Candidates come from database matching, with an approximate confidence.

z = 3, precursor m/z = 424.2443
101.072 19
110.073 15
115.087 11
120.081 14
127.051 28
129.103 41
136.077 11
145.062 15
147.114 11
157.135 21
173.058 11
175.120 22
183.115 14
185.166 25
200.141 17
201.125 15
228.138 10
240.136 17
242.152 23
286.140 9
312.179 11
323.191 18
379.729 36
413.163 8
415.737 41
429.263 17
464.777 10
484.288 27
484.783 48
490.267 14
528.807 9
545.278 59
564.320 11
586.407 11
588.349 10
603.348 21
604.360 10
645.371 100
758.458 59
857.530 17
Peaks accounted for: {"147.11": "y1 +K", "588.35": "y5", "645.37": "y6 +G", "323.19": "y6^2", "758.46": "y7 +I", "379.73": "y7^2", "857.53": "y8 +V", "429.26": "y8^2", "173.06": "b2 +GD", "286.14": "b3 +L", "129.10": "y1-18", "484.29": "y9-18^2", "484.78": "y9-17^2", "145.06": "a2", "242.15": "int LQ", "101.07": "immonium Q"}
Best candidate: GDLQVIGGVREK
How sure: confident, 99%
Chemical formula: C54H95N17O18
Explained intensity: 52%
Bond coverage: 7 of 11
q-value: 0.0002
From protein: Threonylcarbamoyl-AMP synthase (DEACI_0371, A0A8S0WL05)
Position in protein: 238-249
Measured neutral mass: 1269.711 Da
Order not shown by the fragments: G1-D2, G8-E11

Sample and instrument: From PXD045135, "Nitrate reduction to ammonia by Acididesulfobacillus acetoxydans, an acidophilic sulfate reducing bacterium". Sample: Acididesulfobacillus acetoxydans. Experimental condition: strain: DSM 29876; material: cells; medium: anoxic basal medium with glycerol and yeast extract; time: mid-exponential phase; treatment: sulfate as electron acceptor (20 mM sulfate). The peptides come from proteins digested with trypsin. Fragmentation was carried out by HCD, with Orbitrap Exploris 480 as the instrument.